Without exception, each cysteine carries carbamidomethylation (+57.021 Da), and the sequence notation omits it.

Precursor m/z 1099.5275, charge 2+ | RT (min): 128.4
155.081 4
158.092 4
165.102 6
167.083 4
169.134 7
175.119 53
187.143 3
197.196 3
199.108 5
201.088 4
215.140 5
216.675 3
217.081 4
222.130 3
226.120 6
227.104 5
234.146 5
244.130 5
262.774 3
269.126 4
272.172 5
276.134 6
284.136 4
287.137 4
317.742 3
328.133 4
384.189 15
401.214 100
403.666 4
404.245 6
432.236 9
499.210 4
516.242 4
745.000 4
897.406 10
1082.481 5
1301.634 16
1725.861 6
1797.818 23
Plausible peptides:
1) FQRPWSSPVTDAFYDPER 0.90
Mods: none
Matched intensity: 73%
Bond coverage: 6 of 17
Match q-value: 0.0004
Precursor neutral mass: 2197.040 Da
Matched peaks:
| m/z | ion |
|---|---|
| 158.092 | y1-NH3 |
| 175.119 | y1 |
| 199.108 | int(PE-CO) |
| 217.081 | int(TD) |
| 227.104 | int(PE) |
| 276.134 | b2 |
| 287.137 | y2-NH3 |
| 384.189 | y3-NH3 |
| 401.214 | y3 |
| 404.245 | a3 |
| 432.236 | b3 |
| 499.210 | y4-NH3 |
| 516.242 | y4 |
| 897.406 | y7 |
| 1301.634 | b11 |
| 1797.818 | b15 |

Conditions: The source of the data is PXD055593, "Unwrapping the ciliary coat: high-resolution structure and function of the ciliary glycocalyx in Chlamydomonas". The sample under study is from Chlamydomonas reinhardtii. The sample: strain: M32; genotype: wild type; material: isolated cilia. Protease used: trypsin. The mass spectrometer used was Q Exactive HF, with HCD as the fragmentation method.